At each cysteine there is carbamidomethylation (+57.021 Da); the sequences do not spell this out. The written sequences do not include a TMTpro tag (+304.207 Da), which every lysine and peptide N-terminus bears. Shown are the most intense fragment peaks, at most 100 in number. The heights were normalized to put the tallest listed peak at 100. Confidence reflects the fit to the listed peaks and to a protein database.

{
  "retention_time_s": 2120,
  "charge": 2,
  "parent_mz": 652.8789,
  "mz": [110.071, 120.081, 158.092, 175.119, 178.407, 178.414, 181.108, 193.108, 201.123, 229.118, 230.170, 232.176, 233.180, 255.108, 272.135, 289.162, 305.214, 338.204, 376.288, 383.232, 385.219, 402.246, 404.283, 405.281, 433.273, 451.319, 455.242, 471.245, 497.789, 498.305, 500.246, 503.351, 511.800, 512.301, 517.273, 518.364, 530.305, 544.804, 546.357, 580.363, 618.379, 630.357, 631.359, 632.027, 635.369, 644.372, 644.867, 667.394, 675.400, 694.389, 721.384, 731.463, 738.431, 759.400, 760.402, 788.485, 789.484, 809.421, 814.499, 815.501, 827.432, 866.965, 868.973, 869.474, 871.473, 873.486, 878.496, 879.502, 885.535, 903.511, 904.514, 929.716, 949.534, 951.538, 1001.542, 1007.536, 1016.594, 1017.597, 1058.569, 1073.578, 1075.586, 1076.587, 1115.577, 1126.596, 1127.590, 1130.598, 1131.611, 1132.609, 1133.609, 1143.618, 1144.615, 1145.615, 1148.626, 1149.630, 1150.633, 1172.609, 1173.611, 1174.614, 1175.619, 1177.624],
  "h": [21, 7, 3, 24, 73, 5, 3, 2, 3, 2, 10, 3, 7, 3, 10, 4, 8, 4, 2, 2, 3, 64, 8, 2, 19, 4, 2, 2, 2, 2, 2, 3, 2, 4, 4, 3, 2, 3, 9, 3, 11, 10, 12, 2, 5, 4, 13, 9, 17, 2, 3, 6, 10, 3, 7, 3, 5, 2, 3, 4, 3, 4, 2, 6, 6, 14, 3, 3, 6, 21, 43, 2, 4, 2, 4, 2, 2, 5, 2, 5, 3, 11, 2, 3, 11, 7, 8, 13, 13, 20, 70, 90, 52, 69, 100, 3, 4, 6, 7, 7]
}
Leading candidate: QIELDLNR - 99%
Chemical formula: C50[13C]7H98N14[15N]2O18 | Precursor error: +0.9 ppm | Share of listed intensity explained: 19% | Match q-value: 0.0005 | Precursor neutral mass: 1303.743 Da
Identified fragments:
y1+ 175.119
y2+ 289.162
y3+ 402.246
y4+ 517.273
y5+ 630.357
y6+ 759.400
b1+ 433.273
b2+ 546.357
b3+ 675.400
b4+ 788.485
b5+ 903.511
b6+ 1016.594
y1-NH3+ 158.092
y2-NH3+ 272.135
y3-NH3+ 385.219
y4-NH3+ 500.246
a1+ 405.281
a2+ 518.364
tag ion 305.214
Further peaks fit a co-eluting peptide: VVDLM(ox)AHMASKE, charge 3, m/z 652.36; its peaks: b2+ 503.351, y2+ 580.363, b3+ 618.379, y3+ 667.394, b4+ 731.463, y4+ 738.431, y5+ 869.474, b5+ 878.496, b6+ 949.534

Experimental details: Sample organism: Homo sapiens. Conditions of this sample: strain: HCT116; material: cell lysate; extract: soluble fraction after 48-58 °C heat gradient; multiplexed treatments: water control, O-acetyl-ADP-ribose, ADP-ribose, nicotinamide, NAD, AMP (1 mM each). Digestion protease: trypsin. Acquired on Orbitrap Fusion Lumos with HCD.